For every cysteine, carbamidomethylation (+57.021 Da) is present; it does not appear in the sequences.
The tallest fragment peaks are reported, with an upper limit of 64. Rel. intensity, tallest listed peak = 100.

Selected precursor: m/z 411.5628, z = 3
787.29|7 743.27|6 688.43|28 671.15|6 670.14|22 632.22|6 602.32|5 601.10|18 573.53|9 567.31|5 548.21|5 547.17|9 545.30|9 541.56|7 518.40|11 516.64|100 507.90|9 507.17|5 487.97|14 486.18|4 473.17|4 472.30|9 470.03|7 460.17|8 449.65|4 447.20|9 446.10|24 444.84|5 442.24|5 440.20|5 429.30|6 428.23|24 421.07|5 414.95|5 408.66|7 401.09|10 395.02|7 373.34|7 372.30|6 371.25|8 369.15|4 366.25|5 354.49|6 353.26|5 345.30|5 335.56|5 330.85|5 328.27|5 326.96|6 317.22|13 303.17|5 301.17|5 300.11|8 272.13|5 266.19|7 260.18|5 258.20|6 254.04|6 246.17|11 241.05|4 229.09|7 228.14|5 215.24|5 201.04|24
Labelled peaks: y_2+ 246.17, y_3+ 317.22, y_5+ 545.30, y_9++ 516.64, y_10++ 573.53, b_2+ 201.04, b_4+ 472.30, b_6+ 688.43, b_7+ 787.29, y_3-NH3+ 300.11, y_4-H2O+ 428.23, y_9-H2O++ 507.90, y_4+ or y_8++ 446.10
Peptide call: SLK(me)EESVEAVK
Assignment confidence: 55%
Other possibilities: SLKE(me)ESVEAVK 20%; SLKEE(me)SVEAVK 15%
The site of the modification is ambiguous.
Species: Homo sapiens

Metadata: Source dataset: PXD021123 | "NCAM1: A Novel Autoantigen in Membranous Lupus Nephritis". The biological source of the sample is Homo sapiens. Cleaved with trypsin. The fragmentation method was HCD, and the measurements were made on Orbitrap Fusion Lumos. Low-resolution MS/MS; allow 0.5 m/z on fragment masses.